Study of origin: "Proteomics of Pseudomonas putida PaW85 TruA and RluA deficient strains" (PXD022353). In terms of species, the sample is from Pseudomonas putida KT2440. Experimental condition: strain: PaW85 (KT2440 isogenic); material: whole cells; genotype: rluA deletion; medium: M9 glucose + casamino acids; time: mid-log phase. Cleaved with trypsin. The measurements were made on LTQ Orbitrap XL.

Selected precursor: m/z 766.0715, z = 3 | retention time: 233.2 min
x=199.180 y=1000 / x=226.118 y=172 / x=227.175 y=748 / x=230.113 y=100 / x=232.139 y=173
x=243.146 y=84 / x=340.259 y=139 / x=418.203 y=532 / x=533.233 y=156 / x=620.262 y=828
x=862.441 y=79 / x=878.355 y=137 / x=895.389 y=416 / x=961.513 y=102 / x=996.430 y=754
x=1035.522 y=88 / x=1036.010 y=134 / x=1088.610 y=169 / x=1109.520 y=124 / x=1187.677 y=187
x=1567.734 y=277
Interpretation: LILFNKPFDVLTQFSDGEGR, 0.80; alternatively LILFNKPFDVLTQFSDEGGR, 0.10; alternatively LLLFNKPFDVLTQFSDGEGR, 0.05
Precursor neutral mass: 2295.193 Da
Interpreted peaks under the best match:
y2: 232.139
y4: 418.203
y5: 533.233
y6: 620.262
y8: 895.389
y9: 996.430
y10: 1109.520
y14: 1567.734
y18^2: 1035.522
b2: 227.175
b3: 340.259
b9: 1088.610
b10: 1187.677
y8-NH3: 878.355
a2: 199.180
TQ internal: 230.113
NK internal: 243.146